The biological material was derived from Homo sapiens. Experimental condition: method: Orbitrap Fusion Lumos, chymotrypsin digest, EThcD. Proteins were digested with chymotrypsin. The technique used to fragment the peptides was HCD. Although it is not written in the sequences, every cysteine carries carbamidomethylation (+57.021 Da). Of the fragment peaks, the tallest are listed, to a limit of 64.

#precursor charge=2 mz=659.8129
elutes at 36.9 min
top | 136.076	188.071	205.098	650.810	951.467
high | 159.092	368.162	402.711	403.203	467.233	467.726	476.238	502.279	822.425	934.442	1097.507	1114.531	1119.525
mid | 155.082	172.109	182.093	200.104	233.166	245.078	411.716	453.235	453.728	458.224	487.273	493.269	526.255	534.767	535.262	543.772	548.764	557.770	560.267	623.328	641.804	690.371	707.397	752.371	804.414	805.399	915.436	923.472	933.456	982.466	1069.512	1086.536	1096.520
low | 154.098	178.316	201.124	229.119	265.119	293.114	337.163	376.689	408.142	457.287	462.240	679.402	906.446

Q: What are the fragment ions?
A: {"y1": 205.10, "y2": 368.16, "y7": 982.47, "y8": 1119.53, "y8(2+)": 560.27, "b2": 200.10, "b3": 337.16, "b4": 493.27, "b6": 707.40, "b7": 822.43, "b7(2+)": 411.72, "b8": 951.47, "b8(2+)": 476.24, "b9": 1114.53, "b9(2+)": 557.77, "b2-H2O": 182.09, "b6-NH3": 690.37, "b7-H2O": 804.41, "b7-NH3": 805.40, "b7-H2O(2+)": 402.71, "b7-NH3(2+)": 403.20, "b8-H2O": 933.46, "b8-NH3": 934.44, "b8-H2O(2+)": 467.23, "b8-NH3(2+)": 467.73, "b9-H2O": 1096.52, "b9-NH3": 1097.51, "b9-H2O(2+)": 548.76, "a2": 172.11, "a6": 679.40, "a8": 923.47, "a9": 1086.54, "prec-H2O(2+)": 650.81, "int. LD-CO": 201.12, "int. LD": 229.12, "int. DE": 245.08, "int. EY-CO": 265.12, "int. EY": 293.11, "int. DEY": 408.14, "imm(Y)": 136.08, "imm(W)": 159.09}

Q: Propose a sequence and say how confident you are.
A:
#1 QAHRTLDEYW (prob. 99%)

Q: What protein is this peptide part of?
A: Uromodulin (UMOD, P07911), residues 175 to 184.

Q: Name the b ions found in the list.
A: b2, b3, b4, b6, b7, b8 and b9.